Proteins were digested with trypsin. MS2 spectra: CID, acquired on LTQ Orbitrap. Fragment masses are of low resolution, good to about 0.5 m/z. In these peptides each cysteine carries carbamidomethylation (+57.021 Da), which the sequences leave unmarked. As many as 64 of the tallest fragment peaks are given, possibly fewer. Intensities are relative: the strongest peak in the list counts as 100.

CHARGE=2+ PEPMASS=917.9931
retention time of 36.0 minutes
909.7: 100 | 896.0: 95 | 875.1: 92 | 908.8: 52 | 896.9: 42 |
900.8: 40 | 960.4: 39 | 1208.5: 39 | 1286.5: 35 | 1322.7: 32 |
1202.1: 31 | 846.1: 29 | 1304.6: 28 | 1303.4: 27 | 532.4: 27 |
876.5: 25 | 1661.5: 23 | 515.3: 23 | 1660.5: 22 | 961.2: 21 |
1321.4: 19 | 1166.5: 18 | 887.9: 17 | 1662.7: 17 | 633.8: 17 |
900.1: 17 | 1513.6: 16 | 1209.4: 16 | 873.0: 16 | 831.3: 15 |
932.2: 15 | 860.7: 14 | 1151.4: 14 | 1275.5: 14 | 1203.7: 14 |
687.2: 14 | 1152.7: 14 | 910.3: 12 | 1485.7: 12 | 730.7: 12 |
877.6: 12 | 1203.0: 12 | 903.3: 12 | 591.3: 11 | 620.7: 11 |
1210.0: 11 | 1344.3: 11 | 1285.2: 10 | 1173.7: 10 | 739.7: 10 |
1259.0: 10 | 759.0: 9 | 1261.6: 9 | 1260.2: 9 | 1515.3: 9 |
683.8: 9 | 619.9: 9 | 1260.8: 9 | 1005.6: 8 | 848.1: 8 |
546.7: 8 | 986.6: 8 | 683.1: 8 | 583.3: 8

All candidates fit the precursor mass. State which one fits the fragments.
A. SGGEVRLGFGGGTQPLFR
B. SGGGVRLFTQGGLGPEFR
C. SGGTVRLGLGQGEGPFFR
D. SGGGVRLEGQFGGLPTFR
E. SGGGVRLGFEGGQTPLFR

Answer: E
Matched b and y ion counts: 10 for A, 9 for B, 5 for C, 9 for D and 14 for E.

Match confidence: 0.90
Fragment assignments:
| m/z | ion |
|---|---|
| 909.7 | prec-NH3^2 |
| 875.1 | y8 |
| 908.8 | prec-H2O^2 |
| 960.4 | b10 |
| 1208.5 | y11 |
| 1286.5 | b14-NH3 |
| 1202.1 | b13 |
| 1304.6 | y12-NH3 |
| 1303.4 | b14 |
| 532.4 | y4 |
| 1661.5 | b17+i |
| 1660.5 | b17 |
| 1321.4 | y12 |
| 1513.6 | b16 |
| 1209.4 | y11+i |
| 831.3 | b9 |
| 1151.4 | y10 |
| 1203.0 | b13+i |